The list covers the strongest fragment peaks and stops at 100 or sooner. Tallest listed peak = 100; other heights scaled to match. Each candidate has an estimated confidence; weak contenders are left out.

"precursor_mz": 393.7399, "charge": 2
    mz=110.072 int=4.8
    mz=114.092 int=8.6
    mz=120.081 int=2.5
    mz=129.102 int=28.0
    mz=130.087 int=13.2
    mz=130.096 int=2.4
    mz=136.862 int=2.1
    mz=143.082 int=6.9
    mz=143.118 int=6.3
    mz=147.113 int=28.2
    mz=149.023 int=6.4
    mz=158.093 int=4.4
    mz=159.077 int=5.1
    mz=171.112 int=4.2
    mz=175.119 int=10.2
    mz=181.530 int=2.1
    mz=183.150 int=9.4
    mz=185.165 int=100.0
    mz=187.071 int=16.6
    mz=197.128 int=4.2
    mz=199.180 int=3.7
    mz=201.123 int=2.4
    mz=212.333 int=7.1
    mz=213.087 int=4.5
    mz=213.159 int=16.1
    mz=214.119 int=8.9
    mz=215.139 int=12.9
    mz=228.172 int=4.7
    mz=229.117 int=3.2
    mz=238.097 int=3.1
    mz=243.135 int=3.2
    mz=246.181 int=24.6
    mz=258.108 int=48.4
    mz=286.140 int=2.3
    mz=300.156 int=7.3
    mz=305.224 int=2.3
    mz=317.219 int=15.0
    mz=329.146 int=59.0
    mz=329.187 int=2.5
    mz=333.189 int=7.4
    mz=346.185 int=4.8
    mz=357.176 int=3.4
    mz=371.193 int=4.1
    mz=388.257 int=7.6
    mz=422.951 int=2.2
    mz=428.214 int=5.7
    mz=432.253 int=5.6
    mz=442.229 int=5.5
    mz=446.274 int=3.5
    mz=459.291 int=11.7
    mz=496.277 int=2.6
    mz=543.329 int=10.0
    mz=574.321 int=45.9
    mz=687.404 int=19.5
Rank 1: VLDAAAVK, confident, 99%
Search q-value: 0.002; Source protein: Large ribosomal subunit protein uL10 (rplJ, Q0K604); Protein positions: 116-123
Peaks accounted for: y1-H2O = 129.102 | y1-NH3 = 130.087 | int(AA) = 143.082 | int(AV-CO) = 143.118 | y1 = 147.113 | int(DA-CO) = 159.077 | int(AV) = 171.112 | a2 = 185.165 | int(DA) = 187.071 | int(LD-CO) = 201.123 | b2 = 213.159 | int(AAA) = 214.119 | y2-H2O = 228.172 | int(LD) = 229.117 | y2 = 246.181 | int(DAA) = 258.108 | int(LDA) = 300.156 | y3 = 317.219 | int(DAAA) = 329.146 | int(LDAA) = 371.193 | y4 = 388.257 | y5 = 459.291 | y6 = 574.321 | y7 = 687.404

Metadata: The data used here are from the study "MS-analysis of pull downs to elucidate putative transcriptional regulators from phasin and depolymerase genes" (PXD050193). The sample comes from Cupriavidus necator H16. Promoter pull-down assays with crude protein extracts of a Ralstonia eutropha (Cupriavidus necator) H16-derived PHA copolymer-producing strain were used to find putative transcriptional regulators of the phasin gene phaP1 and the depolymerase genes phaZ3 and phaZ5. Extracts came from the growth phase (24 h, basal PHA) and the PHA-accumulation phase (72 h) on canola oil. Recorded for this sample: strain: Re2058/pCB113 (derived from H16); material: promoter pull-down eluate from crude protein extract; medium: mineral salts medium with canola oil and urea; treatment: promoter DNA pull-down. Digested with trypsin. Acquisition instrument: Q Exactive HF. Charge deconvolution was applied to those fragments whose charge was readable.